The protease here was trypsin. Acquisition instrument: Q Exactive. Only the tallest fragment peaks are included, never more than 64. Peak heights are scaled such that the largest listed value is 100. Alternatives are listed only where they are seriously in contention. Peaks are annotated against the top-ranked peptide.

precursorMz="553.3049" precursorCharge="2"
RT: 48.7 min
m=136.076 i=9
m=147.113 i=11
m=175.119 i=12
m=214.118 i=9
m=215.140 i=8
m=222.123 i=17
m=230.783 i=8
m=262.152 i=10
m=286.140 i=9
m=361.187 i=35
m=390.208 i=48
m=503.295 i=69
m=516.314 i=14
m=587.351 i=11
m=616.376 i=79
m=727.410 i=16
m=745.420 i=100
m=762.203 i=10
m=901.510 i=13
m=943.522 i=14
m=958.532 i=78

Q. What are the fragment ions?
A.
| m/z | ion |
|---|---|
| 175.119 | y1 |
| 262.152 | y2 |
| 390.208 | y3 |
| 503.295 | y4 |
| 616.376 | y5 |
| 745.420 | y6 |
| 901.510 | y7 |
| 958.532 | y8 |
| 361.187 | b3 |
| 727.410 | y6-H2O |
| 214.118 | internal GK[+27.9949] |
| 286.140 | internal K[+27.9949]E |

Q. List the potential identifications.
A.
1) FGK[+27.9949]ELIQSR - 0.90

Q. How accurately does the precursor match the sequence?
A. The mass error is +2.2 ppm, as the calculated m/z is 553.3037.